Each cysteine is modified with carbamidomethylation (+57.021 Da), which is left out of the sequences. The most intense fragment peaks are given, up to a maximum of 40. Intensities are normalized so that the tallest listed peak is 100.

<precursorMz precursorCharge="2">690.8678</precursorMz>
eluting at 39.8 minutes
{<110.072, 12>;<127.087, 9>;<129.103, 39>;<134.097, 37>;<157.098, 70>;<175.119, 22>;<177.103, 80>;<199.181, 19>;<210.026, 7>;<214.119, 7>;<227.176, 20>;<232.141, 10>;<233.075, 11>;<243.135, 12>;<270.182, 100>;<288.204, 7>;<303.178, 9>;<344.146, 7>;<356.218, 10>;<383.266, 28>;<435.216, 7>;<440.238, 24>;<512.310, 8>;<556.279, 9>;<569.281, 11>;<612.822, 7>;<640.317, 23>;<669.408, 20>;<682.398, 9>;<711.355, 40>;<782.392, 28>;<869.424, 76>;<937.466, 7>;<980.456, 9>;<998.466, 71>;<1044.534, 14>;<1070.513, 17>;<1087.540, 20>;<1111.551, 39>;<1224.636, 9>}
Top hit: [+43.0058]-ILLESAAAEHGAR
Confidence in the match: probable
Elemental formula: C58H97N19O20
From protein: ATP synthase gamma chain (atpG, A0A0S4KUZ1)
Species: Candidatus Nitrospira
Identified fragments:
- 270.182: b2
- 869.424: y9
- 998.466: y10
- 157.098: b1
- 711.355: y7
- 1111.551: y11
- 129.103: a1
- 782.392: y8
- 383.266: b3
- 440.238: y4
- 640.317: y6
- 175.119: y1
- 227.176: LL internal
- 199.181: LL-CO internal
- 243.135: LE internal
- 110.072: immonium H
- 569.281: y5
- 356.218: LLE internal
- 1224.636: y12
- 556.279: y11 2+
- 303.178: y3
- 980.456: y10-H2O
- 512.310: b4
- 214.119: AAA internal
- 612.822: y12 2+
- 435.216: y9 2+

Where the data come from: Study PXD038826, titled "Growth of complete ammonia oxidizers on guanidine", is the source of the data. Material from Candidatus Nitrospira inopinata was analysed. Protein digestion was performed with trypsin. Acquisition: HCD on Q Exactive HF.